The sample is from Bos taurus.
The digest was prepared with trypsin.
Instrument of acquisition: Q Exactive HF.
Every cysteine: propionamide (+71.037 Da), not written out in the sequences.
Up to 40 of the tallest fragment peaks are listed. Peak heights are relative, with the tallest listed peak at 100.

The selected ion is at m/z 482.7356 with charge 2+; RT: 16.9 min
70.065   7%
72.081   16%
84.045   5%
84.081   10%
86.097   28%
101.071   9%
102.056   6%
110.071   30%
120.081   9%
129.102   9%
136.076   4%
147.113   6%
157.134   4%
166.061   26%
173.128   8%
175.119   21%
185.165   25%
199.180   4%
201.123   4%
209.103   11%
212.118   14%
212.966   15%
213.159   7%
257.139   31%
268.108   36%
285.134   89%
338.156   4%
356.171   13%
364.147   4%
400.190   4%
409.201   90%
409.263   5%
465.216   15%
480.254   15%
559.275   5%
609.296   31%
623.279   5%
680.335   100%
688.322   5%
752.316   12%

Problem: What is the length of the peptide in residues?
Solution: It contains 8 residues.

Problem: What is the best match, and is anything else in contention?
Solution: FHAEYAAR (99%)

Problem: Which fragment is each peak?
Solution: imm(E-18) at 84.045, imm(E) at 102.056, imm(H) at 110.071, imm(F) at 120.081, imm(Y) at 136.076, y1 at 175.119, int. HA at 209.103, a2 at 257.139, b2 at 285.134, b3 at 356.171, int. AEY at 364.147, y7^2 at 409.201, y4 at 480.254, y5 at 609.296, y6 at 680.335

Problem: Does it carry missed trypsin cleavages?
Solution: It has none.